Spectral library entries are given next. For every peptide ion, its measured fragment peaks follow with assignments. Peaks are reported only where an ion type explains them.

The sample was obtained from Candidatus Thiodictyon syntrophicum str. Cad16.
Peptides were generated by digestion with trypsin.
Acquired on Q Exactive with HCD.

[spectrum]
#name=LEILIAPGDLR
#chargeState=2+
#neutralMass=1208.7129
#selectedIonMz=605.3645
243.134 = 999 b2+
628.342 = 744 y6+
557.301 = 638 y5+
288.202 = 617 y2+
741.427 = 549 y7+
356.218 = 450 b3+
215.139 = 366 a2+
967.593 = 215 y9+
175.119 = 160 y1+
854.509 = 149 y8+
199.181 = 117 int IL-CO
227.175 = 100 int IL
Conf.: very high, 99%

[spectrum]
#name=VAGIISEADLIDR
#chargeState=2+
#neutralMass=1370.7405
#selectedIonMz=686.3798
1031.538 = 999 y9+
918.454 = 890 y8+
228.134 = 603 b3+
313.222 = 519 a4+
171.113 = 379 b2+
175.119 = 272 y1+
143.118 = 240 a2+
341.218 = 229 b4+
702.376 = 190 y6+
1201.644 = 178 y11+
831.420 = 174 y7+
516.315 = 151 y4+
1272.683 = 70 y12+
242.150 = 68 int AGI
900.445 = 50 y8-H2O+
631.343 = 49 y5+
284.196 = 45 int GII
355.234 = 44 int AGII
Conf.: very high, 99%